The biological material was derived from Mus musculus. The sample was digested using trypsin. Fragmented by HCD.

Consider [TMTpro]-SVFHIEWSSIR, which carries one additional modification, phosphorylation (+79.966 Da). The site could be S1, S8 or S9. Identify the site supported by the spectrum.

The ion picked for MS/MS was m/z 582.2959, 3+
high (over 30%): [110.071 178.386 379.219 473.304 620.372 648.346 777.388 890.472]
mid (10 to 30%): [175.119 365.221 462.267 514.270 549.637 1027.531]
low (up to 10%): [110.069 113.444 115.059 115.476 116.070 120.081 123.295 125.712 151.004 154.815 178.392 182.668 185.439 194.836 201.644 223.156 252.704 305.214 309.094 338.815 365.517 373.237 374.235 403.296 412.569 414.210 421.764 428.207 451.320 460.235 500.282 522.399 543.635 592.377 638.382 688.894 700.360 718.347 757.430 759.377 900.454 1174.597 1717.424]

The peptide is [TMTpro]-S[Phospho]VFHIEWSSIR; the site is S1. Supporting ion data: y(5) at 648.346, y(6) at 777.388 and y(7) at 890.472. Fit: S1, not S8. Localization to S1 is in line with y(5) at 648.346, y(6) at 777.388 and y(7) at 890.472; localization to S9 is not.

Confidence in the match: near certain
Identified fragments: 620.37 -> b(3)-H3PO4 | 777.39 -> y(6) | 890.47 -> y(7) | 110.07 -> imm H | 648.35 -> y(5) | 473.30 -> b(2)-H3PO4 | 379.22 -> b(4)-H3PO4++ | 549.64 -> parent-H3PO4+++ | 514.27 -> y(8)++ | 175.12 -> y(1) | 1027.53 -> y(8) | 462.27 -> y(4) | 500.28 -> b(6)-H3PO4++ | 120.08 -> imm F | 1174.60 -> y(9) | 757.43 -> b(4)-H3PO4 | 759.38 -> y(6)-H2O | 718.35 -> b(3) | 305.21 -> cleaved tag | 428.21 -> b(4)++